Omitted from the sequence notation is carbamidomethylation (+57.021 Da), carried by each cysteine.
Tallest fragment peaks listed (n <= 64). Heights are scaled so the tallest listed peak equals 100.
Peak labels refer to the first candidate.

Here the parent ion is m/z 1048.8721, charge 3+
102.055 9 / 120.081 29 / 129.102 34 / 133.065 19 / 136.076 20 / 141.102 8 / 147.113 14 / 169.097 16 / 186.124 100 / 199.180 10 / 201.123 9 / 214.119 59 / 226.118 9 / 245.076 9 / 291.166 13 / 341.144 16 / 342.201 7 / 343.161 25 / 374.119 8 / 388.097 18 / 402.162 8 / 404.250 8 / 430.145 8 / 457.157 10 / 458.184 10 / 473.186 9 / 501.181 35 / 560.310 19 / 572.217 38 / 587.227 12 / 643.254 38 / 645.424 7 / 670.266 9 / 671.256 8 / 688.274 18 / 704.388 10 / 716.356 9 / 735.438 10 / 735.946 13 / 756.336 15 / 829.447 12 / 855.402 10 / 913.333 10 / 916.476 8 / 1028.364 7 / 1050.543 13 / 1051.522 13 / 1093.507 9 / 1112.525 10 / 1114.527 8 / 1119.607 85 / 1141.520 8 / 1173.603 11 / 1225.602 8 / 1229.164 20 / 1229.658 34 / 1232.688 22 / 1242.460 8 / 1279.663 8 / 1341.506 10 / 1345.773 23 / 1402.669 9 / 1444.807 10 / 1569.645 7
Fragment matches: y1 (147.113), y3 (291.166), y4 (404.250), y6 (645.424), y10 (1119.607), y10^2 (560.310), y11 (1232.688), y12 (1345.773), y22^2 (1229.164), y23^2 (1279.663), b2 (214.119), b3 (343.161), b4 (458.184), b5 (587.227), b6 (688.274), b10 (1141.520), y1-H2O (129.102), b6-H2O (670.266), b6-NH3 (671.256), b14-H2O (1569.645), a2 (186.124), internal SL (201.123), internal PQ (226.118), internal ED (245.076), internal PQD (341.144), internal EDE (374.119), internal VEDE (473.186), internal PFDDLK (716.356), immonium E (102.055), immonium F (120.081), y22^2 isotope (1229.658)
Proposed sequence: NVEDETPQDLTEESLVLLPFDDLKISGK
Match confidence: 90%
PTMs: none; Monoisotopic mass: 3143.5762 Da; Mass error: +5.8 ppm; Explained intensity: 60%; Bonds covered: 13 of 27; Source protein: NF-kappa-B inhibitor epsilon (NFKBIE, O00221); Protein positions: 467-494; Neutral mass: 3143.594 Da

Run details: The sample was obtained from Homo sapiens. Digestion: trypsin. Peptide fragmentation: HCD.